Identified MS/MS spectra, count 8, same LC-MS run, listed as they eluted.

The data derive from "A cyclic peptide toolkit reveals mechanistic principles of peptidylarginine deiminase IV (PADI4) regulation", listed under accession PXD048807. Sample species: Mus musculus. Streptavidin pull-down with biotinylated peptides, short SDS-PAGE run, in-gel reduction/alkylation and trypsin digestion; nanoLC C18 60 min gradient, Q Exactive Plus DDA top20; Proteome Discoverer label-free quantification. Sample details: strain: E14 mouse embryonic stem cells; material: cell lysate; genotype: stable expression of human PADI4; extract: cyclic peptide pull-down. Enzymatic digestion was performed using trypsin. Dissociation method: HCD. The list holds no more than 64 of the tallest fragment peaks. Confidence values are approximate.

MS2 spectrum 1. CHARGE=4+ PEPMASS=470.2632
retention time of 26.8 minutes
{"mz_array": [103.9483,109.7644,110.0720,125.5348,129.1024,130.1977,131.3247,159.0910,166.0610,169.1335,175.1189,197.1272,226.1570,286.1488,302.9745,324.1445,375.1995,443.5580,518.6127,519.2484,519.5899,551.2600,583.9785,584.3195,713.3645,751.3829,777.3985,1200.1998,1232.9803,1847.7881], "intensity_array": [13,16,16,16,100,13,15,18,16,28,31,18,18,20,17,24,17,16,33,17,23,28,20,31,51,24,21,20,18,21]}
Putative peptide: KPVKPQSSFKPENHVR (confidence 90%)
Modified residues: none; Mass error: -1.8 ppm; Cleavages seen: 7 of 15; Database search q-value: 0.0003; Protein match: Protein PRRC2C (Prrc2c, Q3TLH4); Precursor neutral mass: 1877.024 Da; Residues the ladder does not order: Q6-K10, P11-V15
Labelled peaks: 110.0720: imm. H | 175.1189: y1 | 226.1570: b2 | 443.5580: y11^3 | 518.6127: y13^3 | 583.9785: y15^3 | 713.3645: y12^2 | 751.3829: y6 | 777.3985: y13^2

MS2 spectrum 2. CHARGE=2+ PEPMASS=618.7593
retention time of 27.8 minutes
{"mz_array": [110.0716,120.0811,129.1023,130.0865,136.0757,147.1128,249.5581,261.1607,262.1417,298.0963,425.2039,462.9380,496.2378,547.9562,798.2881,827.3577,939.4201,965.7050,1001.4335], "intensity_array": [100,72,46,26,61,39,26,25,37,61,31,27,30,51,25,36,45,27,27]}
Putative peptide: HC[Carbamidomethyl]C[Carbamidomethyl]PSVAYDK (confidence 99%)
Modified residues: carbamidomethylation on C2 and carbamidomethylation on C3; Mass error: -1.8 ppm; Cleavages seen: 5 of 9; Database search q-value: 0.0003; Protein match: Midasin (Mdn1, A2ANY6); Precursor neutral mass: 1235.504 Da; Residues the ladder does not order: H1-C2, C3-V6
Labelled peaks: 110.0716: imm. H | 129.1023: y1-H2O | 130.0865: y1-NH3 | 136.0757: imm. Y | 147.1128: y1 | 262.1417: y2 | 298.0963: b2 | 425.2039: y3 | 496.2378: y4 | 939.4201: y8

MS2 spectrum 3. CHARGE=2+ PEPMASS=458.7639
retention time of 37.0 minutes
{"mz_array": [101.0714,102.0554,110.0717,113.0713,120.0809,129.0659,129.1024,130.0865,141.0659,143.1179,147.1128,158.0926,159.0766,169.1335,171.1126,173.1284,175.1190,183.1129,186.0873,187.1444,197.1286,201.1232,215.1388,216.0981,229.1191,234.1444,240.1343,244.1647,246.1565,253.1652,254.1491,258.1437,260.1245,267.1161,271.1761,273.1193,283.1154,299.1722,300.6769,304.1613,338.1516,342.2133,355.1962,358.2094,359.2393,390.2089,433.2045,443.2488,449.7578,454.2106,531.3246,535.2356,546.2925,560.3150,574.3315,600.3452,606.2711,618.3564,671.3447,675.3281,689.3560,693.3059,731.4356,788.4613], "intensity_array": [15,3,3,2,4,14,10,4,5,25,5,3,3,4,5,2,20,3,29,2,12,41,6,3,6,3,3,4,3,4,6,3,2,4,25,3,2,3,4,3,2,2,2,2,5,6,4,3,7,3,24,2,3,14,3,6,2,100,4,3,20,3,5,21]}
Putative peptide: GAGLSATIAR (confidence 99%)
Modified residues: none; Mass error: -0.6 ppm; Cleavages seen: 7 of 9; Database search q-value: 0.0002; Protein match: Nuclear receptor corepressor 1 (Ncor1, Q60974); Precursor neutral mass: 915.513 Da; Residues the ladder does not order: G1-A2, A6-T7
Labelled peaks: 101.0714: a2 | 129.0659: b2 | 141.0659: internal SA-H2O | 143.1179: internal GL-CO | 158.0926: a3 | 159.0766: internal SA | 171.1126: internal GL | 173.1284: internal LS-CO | 175.1190: y1 | 183.1129: internal LS-H2O | 186.0873: b3 | 187.1444: internal TI-CO | 197.1286: internal TI-H2O | 201.1232: internal LS | 215.1388: internal TI | 240.1343: internal GLS-H2O | 246.1565: y2 | 258.1437: internal GLS | 260.1245: internal SAT | 271.1761: a4 | 299.1722: b4 | 300.6769: y6-H2O^2 | 342.2133: y3-NH3 | 359.2393: y3 | 449.7578: prec-H2O^2 | 531.3246: y5 | 600.3452: y6-H2O | 618.3564: y6 | 731.4356: y7 | 788.4613: y8

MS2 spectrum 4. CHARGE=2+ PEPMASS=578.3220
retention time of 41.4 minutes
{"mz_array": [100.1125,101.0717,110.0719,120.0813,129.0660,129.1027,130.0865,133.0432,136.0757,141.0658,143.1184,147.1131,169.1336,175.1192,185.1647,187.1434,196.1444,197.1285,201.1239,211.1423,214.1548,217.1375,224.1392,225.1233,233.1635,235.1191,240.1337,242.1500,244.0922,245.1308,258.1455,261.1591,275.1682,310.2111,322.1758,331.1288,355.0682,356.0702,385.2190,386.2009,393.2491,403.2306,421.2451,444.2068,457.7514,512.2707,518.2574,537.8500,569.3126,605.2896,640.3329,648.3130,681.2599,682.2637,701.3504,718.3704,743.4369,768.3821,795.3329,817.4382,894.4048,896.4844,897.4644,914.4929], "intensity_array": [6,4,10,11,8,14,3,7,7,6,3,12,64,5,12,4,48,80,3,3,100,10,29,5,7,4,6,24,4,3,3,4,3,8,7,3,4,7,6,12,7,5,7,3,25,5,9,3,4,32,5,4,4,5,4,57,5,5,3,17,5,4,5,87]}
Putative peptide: QLPVLSDQQK (confidence 99%)
Modified residues: none; Mass error: -0.1 ppm; Cleavages seen: 8 of 9; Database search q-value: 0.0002; Protein match: Exportin-T (Xpot, Q9CRT8); Precursor neutral mass: 1154.629 Da; Residues the ladder does not order: Q1-L2
Labelled peaks: 101.0717: a1 | 129.1027: y1-H2O | 130.0865: y1-NH3 | 147.1131: y1 | 169.1336: internal PV-CO | 197.1285: internal PV | 201.1239: internal LS | 211.1423: internal LP | 214.1548: a2 | 224.1392: b2-H2O | 225.1233: b2-NH3 | 242.1500: b2 | 244.0922: internal DQ | 258.1455: y2-NH3 | 275.1682: y2 | 310.2111: internal LPV | 322.1758: b3-NH3 | 385.2190: y3-H2O | 386.2009: y3-NH3 | 403.2306: y3 | 421.2451: b4-NH3 | 444.2068: internal LSDQ | 457.7514: y8^2 | 512.2707: internal PVLSD | 518.2574: y4 | 569.3126: prec-H2O^2 | 605.2896: y5 | 640.3329: internal PVLSDQ | 701.3504: y6-NH3 | 718.3704: y6 | 817.4382: y7 | 896.4844: y8-H2O | 897.4644: y8-NH3 | 914.4929: y8

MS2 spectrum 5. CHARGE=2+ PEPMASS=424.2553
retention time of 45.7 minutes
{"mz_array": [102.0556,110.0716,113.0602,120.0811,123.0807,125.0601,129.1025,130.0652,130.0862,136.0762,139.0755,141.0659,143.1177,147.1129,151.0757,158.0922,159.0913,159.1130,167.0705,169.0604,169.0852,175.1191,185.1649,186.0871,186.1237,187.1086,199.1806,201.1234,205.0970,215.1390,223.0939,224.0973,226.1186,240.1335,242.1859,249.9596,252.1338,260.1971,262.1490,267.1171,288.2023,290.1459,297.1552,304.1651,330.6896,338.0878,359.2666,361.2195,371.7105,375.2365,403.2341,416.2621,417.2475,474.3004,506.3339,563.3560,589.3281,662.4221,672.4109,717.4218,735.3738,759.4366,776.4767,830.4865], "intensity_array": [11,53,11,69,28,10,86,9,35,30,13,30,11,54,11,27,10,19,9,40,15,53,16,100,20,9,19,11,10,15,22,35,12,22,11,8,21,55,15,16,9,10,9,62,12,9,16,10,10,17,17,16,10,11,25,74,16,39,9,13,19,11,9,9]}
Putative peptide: ANVGFVIK (confidence 99%)
Modified residues: none; Mass error: -0.3 ppm; Cleavages seen: 6 of 7; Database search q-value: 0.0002; Protein match: IQ motif containing GTPase activating protein 3 (Iqgap3, F8VQ29); Precursor neutral mass: 846.496 Da; Residues the ladder does not order: A1-N2
Labelled peaks: 120.0811: imm. F | 129.1025: y1-H2O | 130.0862: y1-NH3 | 147.1129: y1 | 158.0922: a2 | 169.0604: b2-NH3 | 186.0871: b2 | 242.1859: y2-H2O | 260.1971: y2 | 304.1651: internal VGF | 359.2666: y3 | 403.2341: internal VGFV | 417.2475: internal GFVI | 506.3339: y4 | 563.3560: y5 | 662.4221: y6 | 759.4366: y7-NH3
Further peaks fit a co-eluting peptide: ILEEENHIKDVLSR (4+, m/z 424.48): 175.1191: y1 | 262.1490: y2 | 375.2365: y3 | 474.3004: y4 | 589.3281: y5 | 717.4218: y6

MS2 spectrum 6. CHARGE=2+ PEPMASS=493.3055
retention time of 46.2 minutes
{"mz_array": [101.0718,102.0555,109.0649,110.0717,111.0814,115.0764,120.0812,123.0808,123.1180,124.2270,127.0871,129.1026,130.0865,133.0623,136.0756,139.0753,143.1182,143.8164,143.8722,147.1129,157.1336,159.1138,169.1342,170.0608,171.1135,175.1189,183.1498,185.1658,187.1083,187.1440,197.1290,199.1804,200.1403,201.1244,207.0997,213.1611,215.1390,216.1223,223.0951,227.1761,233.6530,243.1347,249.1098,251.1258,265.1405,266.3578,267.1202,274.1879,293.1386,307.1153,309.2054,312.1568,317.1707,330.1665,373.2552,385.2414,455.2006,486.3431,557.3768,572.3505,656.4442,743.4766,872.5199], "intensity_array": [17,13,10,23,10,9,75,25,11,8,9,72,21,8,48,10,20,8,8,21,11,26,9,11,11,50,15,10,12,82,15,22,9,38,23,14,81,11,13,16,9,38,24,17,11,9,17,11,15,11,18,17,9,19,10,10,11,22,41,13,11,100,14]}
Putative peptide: LESVAIVVR (confidence 99%)
Modified residues: none; Mass error: -0.3 ppm; Cleavages seen: 8 of 8; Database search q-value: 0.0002; Protein match: Ran-binding protein 17 (Ranbp17, Q99NF8); Precursor neutral mass: 984.596 Da; Residues the ladder does not order: none
Labelled peaks: 102.0555: imm. E | 175.1189: y1 | 215.1390: a2 | 243.1347: b2 | 274.1879: y2 | 312.1568: b3-H2O | 330.1665: b3 | 373.2552: y3 | 486.3431: y4 | 557.3768: y5 | 656.4442: y6 | 743.4766: y7 | 872.5199: y8

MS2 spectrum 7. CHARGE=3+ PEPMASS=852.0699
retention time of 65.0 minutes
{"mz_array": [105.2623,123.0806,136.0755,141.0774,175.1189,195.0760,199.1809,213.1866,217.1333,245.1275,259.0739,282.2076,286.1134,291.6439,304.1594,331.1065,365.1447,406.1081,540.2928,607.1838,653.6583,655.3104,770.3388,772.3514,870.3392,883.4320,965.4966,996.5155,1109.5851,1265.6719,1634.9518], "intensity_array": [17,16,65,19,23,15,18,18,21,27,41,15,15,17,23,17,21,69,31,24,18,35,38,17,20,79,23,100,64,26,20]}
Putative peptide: EM[Oxidation]M[Oxidation]SNPFLGSYGVIILDDVHER (confidence 90%)
Modified residues: oxidation on M2 and oxidation on M3; Mass error: -0.0 ppm; Cleavages seen: 10 of 21; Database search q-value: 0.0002; Protein match: Putative pre-mRNA-splicing factor ATP-dependent RNA helicase DHX32 (Dhx32, Q8BZS9); Precursor neutral mass: 2553.188 Da; Residues the ladder does not order: E1-N5, P6-Y11, G12-V13, V19-H20
Labelled peaks: 136.0755: imm. Y | 175.1189: y1 | 217.1333: internal PF-CO | 245.1275: internal PF | 259.0739: b2-H2O | 304.1594: y2 | 365.1447: internal GSYG | 406.1081: b3-H2O | 540.2928: y4 | 607.1838: b5-H2O | 655.3104: y5 | 770.3388: y6 | 883.4320: y7 | 965.4966: y17^2 | 996.5155: y8 | 1109.5851: y9 | 1265.6719: y11

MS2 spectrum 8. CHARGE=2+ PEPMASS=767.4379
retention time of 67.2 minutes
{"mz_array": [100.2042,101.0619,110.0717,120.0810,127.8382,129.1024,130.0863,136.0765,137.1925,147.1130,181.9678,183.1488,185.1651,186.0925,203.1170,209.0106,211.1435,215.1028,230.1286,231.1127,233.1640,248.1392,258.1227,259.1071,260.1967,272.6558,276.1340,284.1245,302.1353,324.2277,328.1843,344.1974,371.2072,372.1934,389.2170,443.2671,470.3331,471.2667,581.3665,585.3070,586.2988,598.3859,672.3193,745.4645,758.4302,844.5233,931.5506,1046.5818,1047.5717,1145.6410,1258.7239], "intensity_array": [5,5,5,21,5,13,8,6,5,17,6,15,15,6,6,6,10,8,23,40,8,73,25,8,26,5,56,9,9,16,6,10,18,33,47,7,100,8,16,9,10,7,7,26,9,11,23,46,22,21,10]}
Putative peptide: QFLVDSVFQPILK (confidence 99%)
Modified residues: none; Mass error: +0.6 ppm; Cleavages seen: 10 of 12; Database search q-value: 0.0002; Protein match: Midasin (Mdn1, A2ANY6); Precursor neutral mass: 1532.861 Da; Residues the ladder does not order: Q1-F2, P10-I11
Labelled peaks: 120.0810: imm. F | 129.1024: y1-H2O | 130.0863: y1-NH3 | 147.1130: y1 | 183.1488: internal PI-CO | 211.1435: internal PI | 215.1028: internal VD | 248.1392: a2 | 258.1227: b2-H2O | 259.1071: b2-NH3 | 260.1967: y2 | 276.1340: b2 | 284.1245: internal VDS-H2O | 302.1353: internal VDS | 324.2277: internal PIL | 328.1843: internal LVD | 371.2072: b3-H2O | 372.1934: b3-NH3 | 389.2170: b3 | 470.3331: y4 | 471.2667: b4-NH3 | 581.3665: y5-NH3 | 585.3070: b5-H2O | 586.2988: b5-NH3 | 598.3859: y5 | 745.4645: y6 | 758.4302: prec-H2O^2 | 844.5233: y7 | 931.5506: y8 | 1046.5818: y9 | 1145.6410: y10 | 1258.7239: y11